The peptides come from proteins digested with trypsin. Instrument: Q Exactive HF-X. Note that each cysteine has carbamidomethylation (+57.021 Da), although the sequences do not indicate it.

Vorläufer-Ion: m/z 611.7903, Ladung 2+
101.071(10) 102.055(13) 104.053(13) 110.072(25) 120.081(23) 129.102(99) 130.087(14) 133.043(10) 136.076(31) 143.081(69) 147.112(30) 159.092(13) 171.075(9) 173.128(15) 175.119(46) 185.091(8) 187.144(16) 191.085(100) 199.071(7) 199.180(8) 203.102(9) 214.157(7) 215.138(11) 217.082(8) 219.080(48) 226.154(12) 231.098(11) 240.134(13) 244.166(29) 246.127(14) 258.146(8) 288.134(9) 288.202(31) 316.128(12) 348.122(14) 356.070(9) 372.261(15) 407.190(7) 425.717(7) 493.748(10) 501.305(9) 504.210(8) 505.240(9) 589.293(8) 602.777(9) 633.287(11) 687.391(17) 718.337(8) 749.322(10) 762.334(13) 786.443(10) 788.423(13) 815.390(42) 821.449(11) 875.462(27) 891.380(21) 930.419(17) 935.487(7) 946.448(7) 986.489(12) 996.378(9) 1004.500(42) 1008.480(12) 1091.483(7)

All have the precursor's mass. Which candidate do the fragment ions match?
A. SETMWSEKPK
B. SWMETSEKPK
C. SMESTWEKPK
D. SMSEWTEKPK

C, sequence SMESTWEKPK. How many b and y ions match? 5 for A, 4 for B, 10 for C and 7 for D.

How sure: secure
Peak identities: {"102.055": "immonium E", "104.053": "immonium M", "129.102": "y1-18", "130.087": "y1-17", "147.112": "y1", "159.092": "immonium W", "191.085": "a2", "219.080": "b2", "226.154": "y2-18", "244.166": "y2", "348.122": "b3", "372.261": "y3", "493.748": "y8-18(2+)", "501.305": "y4", "504.210": "int ESTW", "687.391": "y5", "788.423": "y6", "875.462": "y7", "986.489": "y8-18", "1004.500": "y8"}